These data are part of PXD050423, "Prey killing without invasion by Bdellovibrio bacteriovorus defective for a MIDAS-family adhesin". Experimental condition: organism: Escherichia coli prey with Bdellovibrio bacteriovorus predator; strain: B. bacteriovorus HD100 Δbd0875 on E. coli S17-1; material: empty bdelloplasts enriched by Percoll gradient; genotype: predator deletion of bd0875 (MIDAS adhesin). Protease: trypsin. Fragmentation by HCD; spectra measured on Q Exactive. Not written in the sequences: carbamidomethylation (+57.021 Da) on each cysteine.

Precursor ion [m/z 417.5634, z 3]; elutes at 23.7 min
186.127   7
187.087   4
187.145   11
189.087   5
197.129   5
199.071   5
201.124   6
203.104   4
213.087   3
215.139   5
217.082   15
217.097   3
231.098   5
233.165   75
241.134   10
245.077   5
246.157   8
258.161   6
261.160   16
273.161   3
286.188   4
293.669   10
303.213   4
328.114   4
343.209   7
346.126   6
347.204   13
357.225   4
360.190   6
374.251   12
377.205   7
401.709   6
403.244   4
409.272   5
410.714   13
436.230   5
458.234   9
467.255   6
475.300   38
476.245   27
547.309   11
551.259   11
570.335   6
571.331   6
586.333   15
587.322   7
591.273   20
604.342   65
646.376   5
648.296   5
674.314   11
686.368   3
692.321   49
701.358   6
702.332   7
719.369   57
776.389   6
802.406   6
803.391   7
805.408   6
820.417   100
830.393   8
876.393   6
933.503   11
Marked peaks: y2 = 303.213, y3 = 374.251, y4 = 475.300, y5 = 604.342, y6 = 719.369, y6²⁺ = 360.190, y7 = 820.417, y7²⁺ = 410.714, y8 = 933.503, y8²⁺ = 467.255, b7 = 776.389, y2-NH3 = 286.188, y3-NH3 = 357.225, y5-H2O = 586.333, y5-NH3 = 587.322, y5-H2O²⁺ = 293.669, y6-H2O = 701.358, y7-H2O = 802.406, y7-NH3 = 803.391, y7-H2O²⁺ = 401.709, int. LT-CO = 187.145, int. TD-CO = 189.087, int. LT-H2O = 197.129, int. TD-H2O = 199.071, int. ET-CO = 203.104, int. ET-H2O = 213.087, int. LT = 215.139, int. TD = 217.082, int. ET = 231.098, int. LF-CO = 233.165, int. DE = 245.077, int. LF = 261.160, int. TDE-H2O = 328.114, int. TDE = 346.126, int. ETAR = 458.234
Peptide: GLFLTDETARK
Chance of being right: 99%
Mods: none; Molecular formula: C55H91N15O18; Explained intensity: 67%; Backbone bonds with an ion: 7 of 10; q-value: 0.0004; Order not shown by the fragments: G1-F3, R10-K11